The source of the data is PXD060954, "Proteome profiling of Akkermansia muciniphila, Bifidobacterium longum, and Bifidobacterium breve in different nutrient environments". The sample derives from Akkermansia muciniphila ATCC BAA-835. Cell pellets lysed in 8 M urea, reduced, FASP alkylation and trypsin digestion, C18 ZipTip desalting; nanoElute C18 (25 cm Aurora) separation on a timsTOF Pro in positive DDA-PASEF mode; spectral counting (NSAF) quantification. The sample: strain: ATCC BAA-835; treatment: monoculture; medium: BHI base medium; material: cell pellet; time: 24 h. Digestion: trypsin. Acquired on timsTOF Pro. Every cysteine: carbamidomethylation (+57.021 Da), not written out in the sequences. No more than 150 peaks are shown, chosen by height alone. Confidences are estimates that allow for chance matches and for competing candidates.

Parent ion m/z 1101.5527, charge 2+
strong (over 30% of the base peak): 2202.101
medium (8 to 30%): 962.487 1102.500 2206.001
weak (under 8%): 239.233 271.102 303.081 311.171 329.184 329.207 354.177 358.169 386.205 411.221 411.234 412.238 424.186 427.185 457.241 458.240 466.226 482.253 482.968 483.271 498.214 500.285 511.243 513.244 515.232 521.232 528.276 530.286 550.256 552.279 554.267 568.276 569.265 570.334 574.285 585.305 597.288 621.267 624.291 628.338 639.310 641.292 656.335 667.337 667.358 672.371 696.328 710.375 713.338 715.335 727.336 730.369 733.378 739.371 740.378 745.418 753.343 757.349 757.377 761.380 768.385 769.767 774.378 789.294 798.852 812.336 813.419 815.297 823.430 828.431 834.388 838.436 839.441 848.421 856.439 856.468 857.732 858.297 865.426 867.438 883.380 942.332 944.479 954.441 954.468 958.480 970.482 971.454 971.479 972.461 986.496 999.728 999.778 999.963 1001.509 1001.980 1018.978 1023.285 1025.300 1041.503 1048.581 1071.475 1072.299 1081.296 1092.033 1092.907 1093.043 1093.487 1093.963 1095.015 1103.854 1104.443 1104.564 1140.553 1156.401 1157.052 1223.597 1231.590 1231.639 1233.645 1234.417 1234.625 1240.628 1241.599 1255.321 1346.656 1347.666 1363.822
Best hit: VTGQAAQTVDPATPPTGQAYTK - probable
Calculated mass: 2201.0964 Da | Mass error: -2.5 ppm | Share of listed intensity explained: 62% | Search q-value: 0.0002 | Source protein: Outer membrane autotransporter barrel domain protein (Amuc_0687, B2UPY9) | Precursor neutral mass: 2201.091 Da | Specificity: one end was not made by the enzyme
Assignments: precursor 2202.101, y9 962.487, b9-H2O 838.436, b8 757.377, b7 656.335, b9-H2O isotope 839.441, b9 856.439, b5 457.241, y6 667.337, b6 528.276, y4 482.253, y13 isotope 1347.666, a7 628.338, y12 1231.639, b10 971.479, y13 1346.656, b10-NH3 954.441, b13 1240.628, b4 386.205, y20++ 1001.509, b5 isotope 458.240, precursor-NH3++ 1093.043, internal-TGQA 358.169, y8 865.426, y8-NH3 848.421, y7 768.385, y9-H2O 944.479, a6 500.285, internal-PPTGQA 552.279, b13-NH3 1223.597, y3 411.221, b6-NH3 511.243, b8-H2O 739.371, b7-NH3 639.310